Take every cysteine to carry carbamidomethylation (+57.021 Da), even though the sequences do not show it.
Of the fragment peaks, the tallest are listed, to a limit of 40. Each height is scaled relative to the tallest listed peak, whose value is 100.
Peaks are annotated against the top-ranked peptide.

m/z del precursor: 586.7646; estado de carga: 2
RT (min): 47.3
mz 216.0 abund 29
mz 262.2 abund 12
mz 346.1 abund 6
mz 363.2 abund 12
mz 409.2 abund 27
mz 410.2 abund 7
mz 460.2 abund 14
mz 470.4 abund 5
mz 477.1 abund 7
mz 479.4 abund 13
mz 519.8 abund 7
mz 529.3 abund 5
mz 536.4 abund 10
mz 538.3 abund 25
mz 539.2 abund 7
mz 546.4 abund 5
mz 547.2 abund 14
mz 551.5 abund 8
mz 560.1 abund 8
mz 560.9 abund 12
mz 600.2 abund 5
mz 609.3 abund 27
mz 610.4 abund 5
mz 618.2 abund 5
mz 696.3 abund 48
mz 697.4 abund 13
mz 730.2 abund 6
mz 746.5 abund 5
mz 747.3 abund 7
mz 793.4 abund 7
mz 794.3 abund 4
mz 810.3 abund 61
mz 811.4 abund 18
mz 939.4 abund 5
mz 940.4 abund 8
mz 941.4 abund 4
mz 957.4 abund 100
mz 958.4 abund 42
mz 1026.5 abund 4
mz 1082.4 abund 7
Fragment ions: {"b2": 216.0, "y2": 262.2, "b3-NH3": 346.1, "b3": 363.2, "y3": 409.2, "y3 isotope": 410.2, "b4-NH3": 460.2, "b4": 477.1, "y8²⁺": 479.4, "y9²⁺": 536.4, "y4": 538.3, "y4 isotope": 539.2, "b5-NH3": 547.2, "y5": 609.3, "y5 isotope": 610.4, "b6-NH3": 618.2, "y6": 696.3, "y6 isotope": 697.4, "b7-NH3": 747.3, "y7-NH3": 793.4, "y7-NH3 isotope": 794.3, "y7": 810.3, "y7 isotope": 811.4, "y8-H2O": 939.4, "y8-NH3": 940.4, "y8-NH3 isotope": 941.4, "y8": 957.4, "y8 isotope": 958.4, "b9": 1026.5}
Interpretation: TNFNSAEFDK, 99%
Mods: none
Calculated mass: 1171.5146 Da
Error: +0.1 ppm
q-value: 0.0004
Protein: Lppt protein (mhp384, Q600S0)
Residues: 58-67
Species: Mesomycoplasma hyopneumoniae
Precursor neutral mass: 1171.515 Da

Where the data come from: The study's record names Mesomycoplasma hyopneumoniae 232 and Mycoplasma feriruminatoris. The sample: strain: 232; material: cells; medium: Hayflick medium without glucose with 0.5% sodium pyruvate; time: 48 h growth. The proteins had been digested by trypsin. MS/MS on LTQ Orbitrap Velos, fragmentation by CID. Fragments were measured at unit resolution, so match them within 0.5 m/z.